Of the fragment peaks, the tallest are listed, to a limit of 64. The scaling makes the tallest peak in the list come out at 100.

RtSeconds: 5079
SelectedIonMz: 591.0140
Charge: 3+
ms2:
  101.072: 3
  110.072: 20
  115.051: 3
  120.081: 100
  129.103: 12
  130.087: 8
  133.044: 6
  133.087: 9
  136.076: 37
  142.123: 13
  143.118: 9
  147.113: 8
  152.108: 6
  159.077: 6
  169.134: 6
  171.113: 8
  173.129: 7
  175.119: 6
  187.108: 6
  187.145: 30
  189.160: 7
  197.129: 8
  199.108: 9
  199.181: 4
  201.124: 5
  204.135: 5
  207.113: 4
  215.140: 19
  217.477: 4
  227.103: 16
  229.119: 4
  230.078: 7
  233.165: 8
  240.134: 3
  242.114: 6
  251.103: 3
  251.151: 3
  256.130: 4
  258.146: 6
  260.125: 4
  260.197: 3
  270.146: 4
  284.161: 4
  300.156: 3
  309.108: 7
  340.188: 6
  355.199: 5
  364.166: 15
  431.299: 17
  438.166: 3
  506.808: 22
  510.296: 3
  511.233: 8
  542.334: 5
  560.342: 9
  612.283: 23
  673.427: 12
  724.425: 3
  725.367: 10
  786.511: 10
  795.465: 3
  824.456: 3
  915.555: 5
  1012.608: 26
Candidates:
* LTSAVSSLPELLEKKR (confidence 99%)
Mods: none
Molecular formula: C78H139N21O25
Calculated monoisotopic mass: 1770.0251 Da
Neutral mass: 1770.020 Da
Peak identities: a2 (187.145), y8 (1012.608), y8^2+ (506.808), b2 (215.140), y3 (431.299), y5 (673.427), y6 (786.511), y4 (560.342), b2-H2O (197.129), y1 (175.119), y2^2+ (152.108), y4-H2O (542.334), y7 (915.555), b4-H2O (355.199), b3-H2O (284.161)

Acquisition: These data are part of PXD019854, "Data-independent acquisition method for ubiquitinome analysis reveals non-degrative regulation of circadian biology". Sample organism: Homo sapiens. Conditions of this sample: strain: U2OS; material: cells; treatment: MG132 (proteasome inhibitor); dose: 10 µM; time: 4 h; medium: DMEM with 10% fetal bovine serum; extract: diGly (K-ε-GG) antibody enrichment; fraction: pool P2. The protease here was trypsin. The instrument was Q Exactive, and the fragmentation method was HCD.